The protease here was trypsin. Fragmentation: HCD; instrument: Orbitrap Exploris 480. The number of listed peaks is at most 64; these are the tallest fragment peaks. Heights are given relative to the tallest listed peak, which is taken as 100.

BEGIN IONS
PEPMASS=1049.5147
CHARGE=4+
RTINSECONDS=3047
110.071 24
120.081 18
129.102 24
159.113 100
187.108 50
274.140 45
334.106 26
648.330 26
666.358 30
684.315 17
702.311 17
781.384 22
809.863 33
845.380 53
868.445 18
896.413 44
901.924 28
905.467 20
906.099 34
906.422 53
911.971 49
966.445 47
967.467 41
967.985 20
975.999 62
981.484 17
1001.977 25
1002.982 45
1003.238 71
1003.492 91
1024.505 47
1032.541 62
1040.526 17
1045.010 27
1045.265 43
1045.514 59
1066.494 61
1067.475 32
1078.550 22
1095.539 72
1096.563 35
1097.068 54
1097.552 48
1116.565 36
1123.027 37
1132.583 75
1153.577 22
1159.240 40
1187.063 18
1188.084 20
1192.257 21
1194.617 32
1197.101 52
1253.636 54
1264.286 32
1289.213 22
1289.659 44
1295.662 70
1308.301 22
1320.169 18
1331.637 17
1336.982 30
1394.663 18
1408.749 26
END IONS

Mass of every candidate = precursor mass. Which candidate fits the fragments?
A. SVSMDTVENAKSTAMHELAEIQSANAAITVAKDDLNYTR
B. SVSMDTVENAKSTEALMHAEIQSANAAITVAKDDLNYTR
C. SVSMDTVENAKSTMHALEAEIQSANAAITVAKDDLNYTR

Choice C (SVSMDTVENAKSTMHALEAEIQSANAAITVAKDDLNYTR). Matched b and y ions per candidate: 30 for A, 28 for B and 34 for C.

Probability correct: 99%
Peak assignments: {"y(5)": 666.358, "y(6)": 781.384, "y(7)": 896.413, "y(8)": 1024.505, "y(9)": 1095.539, "y(10)": 1194.617, "y(11)": 1295.662, "y(11)²⁺": 648.330, "y(12)": 1408.749, "y(16)²⁺": 868.445, "y(17)²⁺": 911.971, "y(18)²⁺": 975.999, "y(19)²⁺": 1032.541, "y(20)²⁺": 1097.068, "y(21)²⁺": 1132.583, "y(22)²⁺": 1197.101, "y(23)²⁺": 1253.636, "y(25)³⁺": 905.467, "y(32)³⁺": 1159.240, "y(33)³⁺": 1192.257, "y(35)³⁺": 1264.286, "y(37)³⁺": 1336.982, "y(37)⁴⁺": 1002.982, "b(2)": 187.108, "b(3)": 274.140, "b(15)²⁺": 809.863, "b(16)²⁺": 845.380, "b(17)²⁺": 901.924, "b(18)²⁺": 966.445, "b(19)²⁺": 1001.977, "b(20)²⁺": 1066.494, "b(21)²⁺": 1123.027, "b(22)²⁺": 1187.063, "b(26)³⁺": 906.099, "b(28)³⁺": 967.467, "y(22)-H2O²⁺": 1188.084, "b(7)-H2O": 702.311, "a(2)": 159.113, "prec-H2O⁴⁺": 1045.010, "prec-NH3⁴⁺": 1045.265, "int SMD": 334.106, "immonium H": 110.071, "y(37)⁴⁺+i": 1003.238, "y(37)⁴⁺+2i": 1003.492, "prec-NH3⁴⁺+i": 1045.514}